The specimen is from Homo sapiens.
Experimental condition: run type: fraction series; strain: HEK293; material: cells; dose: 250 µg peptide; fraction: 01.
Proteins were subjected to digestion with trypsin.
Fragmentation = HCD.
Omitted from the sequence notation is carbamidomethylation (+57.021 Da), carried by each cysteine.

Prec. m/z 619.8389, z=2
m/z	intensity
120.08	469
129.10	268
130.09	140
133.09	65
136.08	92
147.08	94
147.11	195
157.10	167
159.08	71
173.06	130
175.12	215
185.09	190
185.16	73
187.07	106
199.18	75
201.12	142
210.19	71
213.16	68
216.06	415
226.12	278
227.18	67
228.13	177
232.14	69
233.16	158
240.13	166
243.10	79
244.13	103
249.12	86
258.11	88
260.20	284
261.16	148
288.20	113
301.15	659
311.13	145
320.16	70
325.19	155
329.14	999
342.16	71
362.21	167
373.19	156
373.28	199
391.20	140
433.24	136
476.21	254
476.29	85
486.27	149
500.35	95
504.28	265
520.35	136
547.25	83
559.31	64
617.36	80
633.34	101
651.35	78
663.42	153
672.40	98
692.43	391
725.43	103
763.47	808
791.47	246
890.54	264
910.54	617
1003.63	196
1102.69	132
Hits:
1) [Carbamyl]-GDLFAATFLIK (0.99)
Elemental formula: C59H91N13O16
Monoisotopic mass: 1237.6707 Da
Precursor error: -6.0 ppm
Explained intensity: 62%
Bonds covered: 8 of 10
From protein: Rabankyrin-5 (ANKFY1, Q9P2R3)
Labelled peaks:
| m/z | ion |
|---|---|
| 147.11 | y1 +K |
| 260.20 | y2 +I |
| 373.28 | y3 +L |
| 520.35 | y4 +F |
| 692.43 | y6 +AT |
| 763.47 | y7 +A |
| 910.54 | y8 +F |
| 216.06 | b2 +[Carbamyl]-GD |
| 329.14 | b3 +L |
| 476.21 | b4 +F |
| 547.25 | b5 +A |
| 129.10 | y1-18 |
| 130.09 | y1-17 |
| 311.13 | b3-18 |
| 301.15 | a3 |
| 199.18 | int. LI-28 |
| 226.12 | int. AAT-18 |
| 227.18 | int. LI |
| 233.16 | int. LF-28 |
| 244.13 | int. AAT |
| 249.12 | int. TF |
| 261.16 | int. LF |
| 320.16 | int. ATF |
| 362.21 | int. TFL |
| 391.20 | int. FAAT |
| 433.24 | int. ATFL |
| 120.08 | imm F |